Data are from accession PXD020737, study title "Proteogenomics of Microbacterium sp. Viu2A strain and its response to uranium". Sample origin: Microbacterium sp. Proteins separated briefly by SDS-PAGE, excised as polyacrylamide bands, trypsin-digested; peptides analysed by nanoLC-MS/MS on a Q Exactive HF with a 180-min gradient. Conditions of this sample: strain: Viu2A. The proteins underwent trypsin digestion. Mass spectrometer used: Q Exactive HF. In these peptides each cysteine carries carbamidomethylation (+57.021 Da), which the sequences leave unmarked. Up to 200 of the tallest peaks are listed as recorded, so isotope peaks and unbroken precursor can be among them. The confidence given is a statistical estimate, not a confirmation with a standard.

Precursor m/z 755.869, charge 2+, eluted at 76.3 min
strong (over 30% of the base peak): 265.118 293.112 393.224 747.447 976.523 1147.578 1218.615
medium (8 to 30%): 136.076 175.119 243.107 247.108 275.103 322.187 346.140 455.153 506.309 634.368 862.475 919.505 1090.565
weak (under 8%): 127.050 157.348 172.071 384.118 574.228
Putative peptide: EYAGNGGDLQLAFR
Reliability: secure, 99%
Modifications: none
Formula: C66H99N19O22
Intensity explained: 93%
Cleavages seen: 12 of 13
Source protein: Glutamine--fructose-6-phosphate transaminase (Isomerizing) (glmS, A0ACD4B807)
Stretches of unproven order: E1-Y2
Fragment assignments:
imm(Y) 136.076
GN internal 172.071
y1 175.119
AGN internal 243.107
a2 265.118
b2-H2O 275.103
b2 293.112
y2 322.187
b3-H2O 346.140
y3 393.224
y4 506.309
b6-H2O 574.228
y5 634.368
y6 747.447
y7 862.475
y8 919.505
y9 976.523
y10 1090.565
y11 1147.578
y12 1218.615